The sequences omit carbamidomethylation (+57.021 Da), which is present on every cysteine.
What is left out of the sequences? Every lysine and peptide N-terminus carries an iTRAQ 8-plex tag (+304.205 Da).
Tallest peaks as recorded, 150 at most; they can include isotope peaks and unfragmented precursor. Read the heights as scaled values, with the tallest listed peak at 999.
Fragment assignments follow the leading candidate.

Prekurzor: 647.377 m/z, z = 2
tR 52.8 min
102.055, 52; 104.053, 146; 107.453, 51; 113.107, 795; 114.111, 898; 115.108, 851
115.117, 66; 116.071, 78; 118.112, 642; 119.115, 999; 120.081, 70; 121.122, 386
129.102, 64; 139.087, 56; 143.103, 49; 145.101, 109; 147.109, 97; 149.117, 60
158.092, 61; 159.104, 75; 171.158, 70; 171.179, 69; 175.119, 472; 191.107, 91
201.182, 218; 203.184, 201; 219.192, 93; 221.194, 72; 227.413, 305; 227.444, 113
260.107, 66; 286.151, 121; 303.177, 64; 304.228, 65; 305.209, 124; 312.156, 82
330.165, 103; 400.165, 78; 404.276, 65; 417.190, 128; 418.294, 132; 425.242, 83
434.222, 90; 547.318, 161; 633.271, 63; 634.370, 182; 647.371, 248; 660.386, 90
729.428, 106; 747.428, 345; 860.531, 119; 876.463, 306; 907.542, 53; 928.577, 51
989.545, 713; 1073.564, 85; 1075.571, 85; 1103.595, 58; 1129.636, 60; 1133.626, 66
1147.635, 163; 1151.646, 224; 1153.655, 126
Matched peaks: 175.119 [y1 +R]; 303.177 [y2 +Q]; 434.222 [y3 +M]; 660.386 [y5 +LL]; 747.428 [y6 +S]; 876.463 [y7 +E]; 418.294 [b1 +L]; 634.370 [b3 +ES]; 860.531 [b5 +LL]; 158.092 [y1-NH3]; 286.151 [y2-NH3]; 417.190 [y3-NH3]; 312.156 [internal ESL-H2O]; 330.165 [internal ESL]; 102.055 [imm. E]; 104.053 [imm. M]; 113.107 [reporter ion]; 114.111 [reporter ion]; 115.108 [reporter ion]; 115.117 [reporter ion]; 118.112 [reporter ion]; 119.115 [reporter ion]; 121.122 [reporter ion]
Call: LESLLMQR
Assignment confidence: firm
Formula: C49[13C]7H100N15[15N]O16S | Share of listed intensity explained: 60%

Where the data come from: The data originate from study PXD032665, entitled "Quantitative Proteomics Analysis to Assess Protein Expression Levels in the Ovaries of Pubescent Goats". Sample origin: Capra hircus. Sample conditions: strain: Anhui white goat; material: ovary; itraq mix: prepubertal and pubertal ovaries. The protease used was trypsin. Measurements were performed with Q Exactive HF as the instrument.